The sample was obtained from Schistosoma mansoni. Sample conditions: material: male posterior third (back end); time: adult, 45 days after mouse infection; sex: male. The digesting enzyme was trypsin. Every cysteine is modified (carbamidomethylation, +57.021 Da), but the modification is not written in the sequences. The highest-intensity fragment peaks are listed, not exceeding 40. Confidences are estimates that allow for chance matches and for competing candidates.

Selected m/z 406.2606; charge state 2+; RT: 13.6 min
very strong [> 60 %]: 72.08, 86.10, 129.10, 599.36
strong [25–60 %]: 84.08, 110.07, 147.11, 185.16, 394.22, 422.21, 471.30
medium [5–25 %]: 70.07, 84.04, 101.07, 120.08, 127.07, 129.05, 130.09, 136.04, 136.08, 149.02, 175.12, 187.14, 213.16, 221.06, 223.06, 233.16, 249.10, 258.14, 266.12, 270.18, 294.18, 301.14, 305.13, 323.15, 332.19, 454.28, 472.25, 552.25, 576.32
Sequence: LVGAPAKR
Confidence: almost certain
PTMs: none
Calculated mass: 810.5076 Da
Intensity explained: 51%
Bond coverage: 4 of 7
Protein: Putative heat shock protein 70 (Hsp70) (A0A3Q0KK62)
Location: 77-84
Precursor neutral mass: 810.507 Da
Order taken from the database: L1-V2, P5-K7
Peaks accounted for: 70.07: imm(P), 72.08: imm(V), 84.08: imm(K-NH3), 86.10: imm(L/I), 175.12: y1, 185.16: a2, 213.16: b2, 270.18: b3, 454.28: y4-NH3, 471.30: y4, 599.36: y6